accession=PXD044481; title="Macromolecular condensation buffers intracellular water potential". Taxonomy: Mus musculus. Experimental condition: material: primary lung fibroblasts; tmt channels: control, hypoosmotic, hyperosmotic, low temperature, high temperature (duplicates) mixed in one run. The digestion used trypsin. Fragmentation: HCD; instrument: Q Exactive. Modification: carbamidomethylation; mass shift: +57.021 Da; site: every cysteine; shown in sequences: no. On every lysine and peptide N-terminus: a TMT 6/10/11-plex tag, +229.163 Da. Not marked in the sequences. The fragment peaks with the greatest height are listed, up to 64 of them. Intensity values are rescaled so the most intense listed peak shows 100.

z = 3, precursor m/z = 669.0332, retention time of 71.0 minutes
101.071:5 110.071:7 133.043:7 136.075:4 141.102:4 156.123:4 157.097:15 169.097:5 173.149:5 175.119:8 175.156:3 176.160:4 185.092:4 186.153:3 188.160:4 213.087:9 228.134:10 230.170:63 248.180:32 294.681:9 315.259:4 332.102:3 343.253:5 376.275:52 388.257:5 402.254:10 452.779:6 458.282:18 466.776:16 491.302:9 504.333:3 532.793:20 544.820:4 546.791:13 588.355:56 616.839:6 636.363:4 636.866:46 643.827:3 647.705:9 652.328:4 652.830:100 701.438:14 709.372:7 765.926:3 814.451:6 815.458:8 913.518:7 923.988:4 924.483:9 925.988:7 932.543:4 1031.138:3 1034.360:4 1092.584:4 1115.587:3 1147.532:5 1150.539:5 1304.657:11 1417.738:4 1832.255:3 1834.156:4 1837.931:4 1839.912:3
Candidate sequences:
#1 SKEECPDIPDK (99%)
PTMs: only the fixed ones
Monoisotopic mass: 2004.0806 Da
Share of listed intensity explained: 56%
Bond coverage: 7 of 10
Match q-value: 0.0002
Protein: DNA polymerase kappa (Polk, Q9QUG2)
Protein positions: 719-729
Protein's organism: Mus musculus
What each peak is:
101.071 5 none
110.071 7 none
133.043 7 immonium C(cam)
136.075 4 none
141.102 4 none
156.123 4 none
157.097 15 none
169.097 5 none
173.149 5 none
175.119 8 none
175.156 3 none
176.160 4 none
185.092 4 internal PD-CO
186.153 3 none
188.160 4 none
213.087 9 internal PD
228.134 10 none
230.170 63 whole tag
248.180 32 none
294.681 9 y3++
315.259 4 none
332.102 3 none
343.253 5 none
376.275 52 y1+
388.257 5 none
402.254 10 b3++
452.779 6 none
458.282 18 none
466.776 16 b4++
491.302 9 y2+
504.333 3 none
532.793 20 none
544.820 4 none
546.791 13 b5++
588.355 56 y3+
616.839 6 none
636.363 4 none
636.866 46 none
643.827 3 b7-H2O++
647.705 9 none
652.328 4 none
652.830 100 b7++
701.438 14 y4+
709.372 7 b8++
765.926 3 none
814.451 6 none
815.458 8 none
913.518 7 y6+
923.988 4 none
924.483 9 none
925.988 7 none
932.543 4 b4+
1031.138 3 none
1034.360 4 none
1092.584 4 b5+
1115.587 3 none
1147.532 5 none
1150.539 5 none
1304.657 11 b7+
1417.738 4 b8+
1832.255 3 none
1834.156 4 none
1837.931 4 none
1839.912 3 none